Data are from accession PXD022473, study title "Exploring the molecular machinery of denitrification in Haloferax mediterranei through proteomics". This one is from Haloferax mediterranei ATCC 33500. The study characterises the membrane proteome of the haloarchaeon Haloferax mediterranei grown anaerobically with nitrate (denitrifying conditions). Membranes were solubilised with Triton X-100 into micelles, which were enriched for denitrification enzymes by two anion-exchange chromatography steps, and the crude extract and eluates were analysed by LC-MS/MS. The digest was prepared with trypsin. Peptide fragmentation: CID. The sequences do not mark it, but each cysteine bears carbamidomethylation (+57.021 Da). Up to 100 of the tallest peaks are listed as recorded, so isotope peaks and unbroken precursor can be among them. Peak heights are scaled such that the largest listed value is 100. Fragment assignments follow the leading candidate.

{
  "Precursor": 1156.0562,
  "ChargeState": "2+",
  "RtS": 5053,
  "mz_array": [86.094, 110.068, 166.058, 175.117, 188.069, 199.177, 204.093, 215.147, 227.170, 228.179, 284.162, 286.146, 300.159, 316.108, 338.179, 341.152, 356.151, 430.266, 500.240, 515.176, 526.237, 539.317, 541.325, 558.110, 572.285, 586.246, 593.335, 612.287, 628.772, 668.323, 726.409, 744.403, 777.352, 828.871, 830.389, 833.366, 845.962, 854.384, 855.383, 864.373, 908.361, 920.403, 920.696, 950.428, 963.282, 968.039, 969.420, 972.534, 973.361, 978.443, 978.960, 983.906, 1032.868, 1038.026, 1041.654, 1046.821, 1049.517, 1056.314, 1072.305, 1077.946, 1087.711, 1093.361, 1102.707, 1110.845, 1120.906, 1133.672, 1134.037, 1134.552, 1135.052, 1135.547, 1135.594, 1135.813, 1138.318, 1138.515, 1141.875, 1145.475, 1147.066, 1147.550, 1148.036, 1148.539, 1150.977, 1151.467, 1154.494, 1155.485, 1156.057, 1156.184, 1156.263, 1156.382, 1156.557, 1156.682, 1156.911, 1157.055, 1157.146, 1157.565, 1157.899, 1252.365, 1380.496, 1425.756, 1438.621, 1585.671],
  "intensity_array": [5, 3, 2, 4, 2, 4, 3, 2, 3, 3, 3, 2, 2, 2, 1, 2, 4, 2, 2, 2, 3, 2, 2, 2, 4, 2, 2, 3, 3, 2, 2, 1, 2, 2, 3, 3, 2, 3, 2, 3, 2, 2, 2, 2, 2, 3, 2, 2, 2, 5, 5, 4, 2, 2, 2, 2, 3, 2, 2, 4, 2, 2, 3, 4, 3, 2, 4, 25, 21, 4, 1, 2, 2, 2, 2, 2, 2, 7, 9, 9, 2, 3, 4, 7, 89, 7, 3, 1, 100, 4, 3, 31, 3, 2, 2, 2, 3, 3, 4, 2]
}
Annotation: imm L/I 86.094, imm H 110.068, y1 175.117, a2 199.177, b2 227.170, y2 338.179, y4 526.237, y6 668.323, b7 726.409, y14++ 828.871, y7 854.384, y7 isotope 855.383, y15++ 864.373, y8 969.420, y17++ 978.443, b18-NH3++ 978.960, prec-H2O++ 1147.066, prec-NH3++ 1147.550, y12 1438.621, y13 1585.671
Putative peptide: LIEGK(carb)AAFFHQGDWAAGMYR - very likely, 85% / something unlisted - long shot, 15%
Modifications: carbamylation on K5 | Calculated mass: 2310.1004 Da | Matched intensity: 12% | Cleavages seen: 12 of 19 | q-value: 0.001 | Source protein: Carbohydrate ABC transporter substrate-binding protein (HFX_2896, I3R8K6) | Location: 299-318 | Observed mass: 2310.098 Da | Order not fixed by the main ion series: G4-K5, F9-G12, G17-M18